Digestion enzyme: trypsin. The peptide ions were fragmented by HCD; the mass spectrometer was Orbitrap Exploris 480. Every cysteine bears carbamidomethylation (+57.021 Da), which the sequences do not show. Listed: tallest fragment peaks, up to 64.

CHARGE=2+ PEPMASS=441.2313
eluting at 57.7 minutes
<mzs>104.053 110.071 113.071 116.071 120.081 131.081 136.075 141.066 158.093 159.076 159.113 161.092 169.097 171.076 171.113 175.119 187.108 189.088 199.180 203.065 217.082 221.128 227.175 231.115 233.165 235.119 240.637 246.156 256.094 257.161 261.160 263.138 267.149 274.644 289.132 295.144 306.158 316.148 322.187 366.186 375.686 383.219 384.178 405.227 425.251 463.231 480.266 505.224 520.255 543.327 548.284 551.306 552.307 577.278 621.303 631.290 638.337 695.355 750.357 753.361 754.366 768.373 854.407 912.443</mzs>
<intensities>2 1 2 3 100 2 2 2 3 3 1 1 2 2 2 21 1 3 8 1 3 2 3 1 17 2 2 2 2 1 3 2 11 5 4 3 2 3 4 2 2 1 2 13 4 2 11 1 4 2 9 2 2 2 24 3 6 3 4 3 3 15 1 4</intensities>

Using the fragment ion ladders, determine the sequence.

The uncharged mass of the precursor at m/z 441.2313 (2+) is 880.448 Da.

With water plus a proton (19.018) as the starting point, the y ladder from the C-terminus reads:
y1 175.119: +156.101 = R
y2 306.158: +131.039 = M
y3 405.227: +99.069 = V
y4 520.255: +115.028 = D
y5 621.303: +101.048 = T
y6 768.373: +147.070 = F
The whole peptide (MH+) lies 113.08 above the last y ion, matching L/I

The matched sequence, IFTDVMR, has a theoretical mass of 880.448 Da. The mass differences alone cannot distinguish L from I.

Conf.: 99%
Ion assignments:
175.12: y1
306.16: y2
405.23: y3
520.26: y4
621.30: y5
768.37: y6
261.16: b2
158.09: y1-NH3
289.13: y2-NH3
750.36: y6-H2O
375.69: y6-H2O^2+
233.17: a2
189.09: int(TD-CO)
217.08: int(TD)
231.12: int(VM)
316.15: int(TDV)
104.05: imm M
120.08: imm F